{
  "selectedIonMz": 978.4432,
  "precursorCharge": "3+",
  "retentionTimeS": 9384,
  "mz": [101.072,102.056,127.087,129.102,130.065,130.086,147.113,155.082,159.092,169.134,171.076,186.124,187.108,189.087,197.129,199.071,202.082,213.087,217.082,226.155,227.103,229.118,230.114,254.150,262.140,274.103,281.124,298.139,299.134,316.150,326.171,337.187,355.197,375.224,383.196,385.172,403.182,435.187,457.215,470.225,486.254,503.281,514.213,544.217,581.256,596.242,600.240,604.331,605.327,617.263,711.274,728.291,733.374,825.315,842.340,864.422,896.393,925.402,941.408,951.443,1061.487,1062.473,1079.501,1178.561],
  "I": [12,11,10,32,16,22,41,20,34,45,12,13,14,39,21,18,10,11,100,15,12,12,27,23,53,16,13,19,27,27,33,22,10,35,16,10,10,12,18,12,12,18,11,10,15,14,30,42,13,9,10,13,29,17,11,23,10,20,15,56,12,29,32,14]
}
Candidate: SEVSEGPVEPSNWDQNVQSMETQIDK
Reliability: very strong, 99%
Also possible: nothing close
Modified residues: none
Chemical formula: C122H189N33O49S
Precursor mass error: +1.5 ppm
Bonds covered: 13 of 25
Source protein: YLP motif-containing protein 1 (YLPM1, P49750)
Order taken from the database: S1-E2, E5-N16
Fragment annotation: b2 = 217.082 | y8 = 951.443 | y2 = 262.140 | internal PV-CO = 169.134 | y5 = 604.331 | y1 = 147.113 | a2 = 189.087 | y3 = 375.224 | immonium W = 159.092 | internal PVE = 326.171 | y9 = 1079.501 | y1-H2O = 129.102 | internal PSNWD = 600.240 | y9-NH3 = 1062.473 | y6 = 733.374 | b3 = 316.150 | internal PSN = 299.134 | internal TQ = 230.114 | y7 = 864.422 | internal GPV = 254.150 | y1-NH3 = 130.086 | internal PV = 197.129 | internal GP = 155.082 | b3-H2O = 298.139 | b2-H2O = 199.071 | y4 = 503.281 | internal SEG = 274.103 | y10 = 1178.561 | internal VS = 187.108 | internal PSN-H2O = 281.124 | y4-NH3 = 486.254 | y9-H2O = 1061.487 | internal EV = 229.118 | immonium Q = 101.072 | internal EP = 227.103 | immonium E = 102.056 | b5-H2O = 514.213 | b9-H2O = 896.393 | internal SN = 202.082 | b4-H2O = 385.172 | internal GP-CO = 127.087 | internal NWDQ = 544.217 | b4 = 403.182

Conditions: Sample from Homo sapiens. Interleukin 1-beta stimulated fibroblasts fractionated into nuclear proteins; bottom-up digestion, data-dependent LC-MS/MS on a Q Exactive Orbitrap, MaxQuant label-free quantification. Experimental condition: material: fibroblast cells; treatment: interleukin 1-beta; extract: nuclear protein fraction; method: data-dependent LC-MS/MS, Q Exactive, label-free. The sample was digested using trypsin. The technique used to fragment the peptides was HCD.